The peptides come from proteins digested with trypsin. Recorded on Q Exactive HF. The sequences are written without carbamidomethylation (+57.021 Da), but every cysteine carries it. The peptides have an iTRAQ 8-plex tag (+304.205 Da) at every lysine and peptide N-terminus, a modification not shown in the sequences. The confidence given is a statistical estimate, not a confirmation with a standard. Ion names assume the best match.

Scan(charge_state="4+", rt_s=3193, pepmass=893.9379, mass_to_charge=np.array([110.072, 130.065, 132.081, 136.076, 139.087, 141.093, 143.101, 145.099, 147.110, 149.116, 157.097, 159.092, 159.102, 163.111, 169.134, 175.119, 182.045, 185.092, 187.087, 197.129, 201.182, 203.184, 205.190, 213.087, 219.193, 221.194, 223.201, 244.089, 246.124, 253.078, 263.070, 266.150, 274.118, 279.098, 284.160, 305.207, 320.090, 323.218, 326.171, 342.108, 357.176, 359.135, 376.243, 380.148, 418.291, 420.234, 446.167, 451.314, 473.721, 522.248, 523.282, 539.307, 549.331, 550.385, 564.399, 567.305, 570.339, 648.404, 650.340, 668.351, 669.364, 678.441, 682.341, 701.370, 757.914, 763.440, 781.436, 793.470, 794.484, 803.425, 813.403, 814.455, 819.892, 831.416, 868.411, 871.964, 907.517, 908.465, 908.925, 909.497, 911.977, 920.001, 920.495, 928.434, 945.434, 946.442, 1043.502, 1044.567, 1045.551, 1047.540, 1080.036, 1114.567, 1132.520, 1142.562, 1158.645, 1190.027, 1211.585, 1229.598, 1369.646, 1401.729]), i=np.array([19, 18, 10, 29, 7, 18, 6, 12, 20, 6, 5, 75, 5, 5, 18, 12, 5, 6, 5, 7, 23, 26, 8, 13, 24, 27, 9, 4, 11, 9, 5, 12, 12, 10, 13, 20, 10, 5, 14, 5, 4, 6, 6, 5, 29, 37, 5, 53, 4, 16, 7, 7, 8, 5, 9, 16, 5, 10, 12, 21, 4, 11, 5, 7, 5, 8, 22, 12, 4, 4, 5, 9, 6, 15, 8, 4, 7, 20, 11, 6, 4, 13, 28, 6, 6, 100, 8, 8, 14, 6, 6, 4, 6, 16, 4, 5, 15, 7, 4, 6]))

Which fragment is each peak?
{"110.072": "H immonium", "136.076": "Y immonium", "159.092": "W immonium", "169.134": "int. PV-CO", "185.092": "int. DP-CO", "197.129": "int. PV", "213.087": "int. DP", "244.089": "int. NE", "246.124": "int. SW-CO", "263.070": "int. DM[Oxidation]", "266.150": "int. PVS-H2O", "274.118": "int. SW", "279.098": "int. YD", "284.160": "int. PVS", "320.090": "int. GDM[Oxidation]", "326.171": "int. PDL", "357.176": "int. INE", "359.135": "int. WGD", "420.234": "b1+", "446.167": "int. SWGD", "451.314": "y1+", "539.307": "a2+", "564.399": "y2+", "567.305": "b2+", "650.340": "b3-H2O+", "668.351": "b3+", "678.441": "y3+", "682.341": "int. PDLINE", "793.470": "y4+", "803.425": "a4+", "813.403": "b4-H2O+", "831.416": "b4+", "907.517": "y5+", "920.001": "y13++", "920.495": "y13++ iso1", "928.434": "b5-H2O+", "946.442": "b5+", "1043.502": "b6+", "1044.567": "y6+", "1114.567": "a7+", "1142.562": "b7+", "1211.585": "b8-H2O+", "1229.598": "b8+"}

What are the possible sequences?
  DFTYDPVSWGDM[Oxidation]PDLINELHNDNIK, probability 0.99

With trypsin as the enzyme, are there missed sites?
No site was missed.

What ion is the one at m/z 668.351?
The peak at m/z 668.351 is the ion b3+, which here means the first 3 residues (DFT), charge 1+.